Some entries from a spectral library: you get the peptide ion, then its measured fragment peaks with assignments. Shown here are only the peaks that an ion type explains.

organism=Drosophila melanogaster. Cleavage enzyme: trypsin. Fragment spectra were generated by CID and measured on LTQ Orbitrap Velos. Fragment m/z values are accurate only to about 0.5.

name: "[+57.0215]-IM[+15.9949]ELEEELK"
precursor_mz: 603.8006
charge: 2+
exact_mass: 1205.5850
ions:
- [318.22, 0.14, "b2"]
- [447.35, 0.16, "b3"]
- [518.47, 0.28, "y4"]
- [560.39, 0.32, "b4"]
- [647.44, 0.35, "y5"]
- [689.40, 0.19, "b5"]
- [760.45, 0.40, "y6"]
- [761.37, 0.14, "y6+i"]
- [889.43, 1.00, "y7"]
- [890.42, 0.32, "y7+i"]
- [1036.43, 0.24, "y8"]
Match probability: 85%